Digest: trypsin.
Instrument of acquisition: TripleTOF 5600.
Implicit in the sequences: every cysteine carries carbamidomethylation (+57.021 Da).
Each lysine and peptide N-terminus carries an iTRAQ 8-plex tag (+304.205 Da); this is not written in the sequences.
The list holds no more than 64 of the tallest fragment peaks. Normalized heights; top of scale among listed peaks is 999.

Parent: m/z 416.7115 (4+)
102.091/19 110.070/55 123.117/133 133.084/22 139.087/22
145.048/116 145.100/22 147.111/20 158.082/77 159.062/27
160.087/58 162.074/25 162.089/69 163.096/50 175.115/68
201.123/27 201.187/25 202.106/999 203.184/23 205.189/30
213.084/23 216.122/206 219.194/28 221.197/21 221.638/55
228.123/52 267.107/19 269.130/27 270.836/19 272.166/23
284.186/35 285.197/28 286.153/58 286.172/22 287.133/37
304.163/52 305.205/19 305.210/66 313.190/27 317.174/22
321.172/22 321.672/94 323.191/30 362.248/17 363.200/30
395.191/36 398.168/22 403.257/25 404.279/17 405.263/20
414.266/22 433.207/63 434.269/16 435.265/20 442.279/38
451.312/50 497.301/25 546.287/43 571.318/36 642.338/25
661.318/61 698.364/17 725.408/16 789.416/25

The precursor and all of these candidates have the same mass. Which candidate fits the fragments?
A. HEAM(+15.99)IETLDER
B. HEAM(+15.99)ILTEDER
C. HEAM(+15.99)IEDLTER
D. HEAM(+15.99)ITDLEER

The answer is D, HEAM(+15.99)ITDLEER. Matched b and y fragment ions: 5 for A, 5 for B, 5 for C and 8 for D.

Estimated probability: 0.99
Peak assignments: y3 at 433.21, y5 at 661.32, y2-H2O at 286.15, imm(H) at 110.07, b1^2+ at 221.64, y2 at 304.16, y4 at 546.29, b1 at 442.28, y2-NH3 at 287.13, b4^2+ at 395.19, b2 at 571.32